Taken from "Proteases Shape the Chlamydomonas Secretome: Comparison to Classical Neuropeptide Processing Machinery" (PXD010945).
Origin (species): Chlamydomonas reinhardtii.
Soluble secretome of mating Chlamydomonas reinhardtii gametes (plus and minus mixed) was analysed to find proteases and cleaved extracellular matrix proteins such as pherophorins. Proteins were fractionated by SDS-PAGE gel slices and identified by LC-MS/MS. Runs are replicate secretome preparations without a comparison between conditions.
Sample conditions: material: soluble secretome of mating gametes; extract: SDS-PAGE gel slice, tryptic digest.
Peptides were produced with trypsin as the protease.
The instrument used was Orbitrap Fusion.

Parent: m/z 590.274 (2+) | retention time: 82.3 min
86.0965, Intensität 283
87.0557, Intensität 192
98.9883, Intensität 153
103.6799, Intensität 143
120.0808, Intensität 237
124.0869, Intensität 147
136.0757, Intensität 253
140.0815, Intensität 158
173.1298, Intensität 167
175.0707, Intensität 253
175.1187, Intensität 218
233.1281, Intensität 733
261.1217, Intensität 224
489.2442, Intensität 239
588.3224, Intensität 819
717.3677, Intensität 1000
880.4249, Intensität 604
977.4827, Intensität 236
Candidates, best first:
- DSPYEGGLWR, near certain, 99%
Molecular formula: C53H74N14O17; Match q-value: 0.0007; Observed mass: 1178.533 Da
Annotated peaks:
175.12,y1
588.32,y5
717.37,y6
880.42,y7
977.48,y8
489.24,y8++
175.07,a2
233.13,int(PY-CO)
261.12,int(PY)
86.10,imm. L/I
136.08,imm. Y